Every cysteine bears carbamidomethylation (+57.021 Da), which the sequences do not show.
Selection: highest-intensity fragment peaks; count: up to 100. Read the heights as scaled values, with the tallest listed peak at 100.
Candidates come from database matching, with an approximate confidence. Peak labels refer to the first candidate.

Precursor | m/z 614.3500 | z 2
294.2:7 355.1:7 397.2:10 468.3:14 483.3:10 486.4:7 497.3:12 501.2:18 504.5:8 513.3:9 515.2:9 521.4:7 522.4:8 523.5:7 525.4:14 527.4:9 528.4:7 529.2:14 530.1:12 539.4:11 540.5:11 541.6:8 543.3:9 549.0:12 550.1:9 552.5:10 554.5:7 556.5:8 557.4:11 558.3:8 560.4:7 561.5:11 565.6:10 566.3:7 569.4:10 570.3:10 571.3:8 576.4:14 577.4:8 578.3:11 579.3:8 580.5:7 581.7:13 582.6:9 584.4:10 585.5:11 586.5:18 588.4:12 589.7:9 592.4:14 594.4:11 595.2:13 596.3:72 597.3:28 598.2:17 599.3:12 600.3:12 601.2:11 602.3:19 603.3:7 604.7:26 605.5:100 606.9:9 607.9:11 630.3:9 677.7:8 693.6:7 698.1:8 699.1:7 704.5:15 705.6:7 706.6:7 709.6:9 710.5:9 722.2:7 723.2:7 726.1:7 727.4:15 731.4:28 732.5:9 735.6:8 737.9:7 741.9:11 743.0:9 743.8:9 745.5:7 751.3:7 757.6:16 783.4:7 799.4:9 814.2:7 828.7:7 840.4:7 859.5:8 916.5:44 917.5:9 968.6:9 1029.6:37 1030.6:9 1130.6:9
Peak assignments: 501.2: y4; 630.3: y5 +E; 731.4: y6 +T; 859.5: y7 +Q; 916.5: y8 +G; 1029.6: y9 +L; 1130.6: y10 +T; 497.3: b5; 727.4: b7 +TE; 840.4: b8 +L; 968.6: b9 +Q; 294.2: b3-H2O; 605.5: precursor-H2O 2+; 732.5: y6 13C; 917.5: y8 13C; 1030.6: y9 13C
Suggested sequence: PTLGQTELQLK (prob. 99%)
Modifications: none
Intensity explained: 26%
Bond coverage: 9 of 10
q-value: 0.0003
Precursor neutral mass: 1226.685 Da
Cleavage: one end was not made by the enzyme
Residues whose order the peaks leave open: L10-K11

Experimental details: Precursors were fragmented using CID; instrument: Orbitrap Fusion ETD. Low-resolution MS/MS; allow 0.5 m/z on fragment masses. Material: synthetic peptides.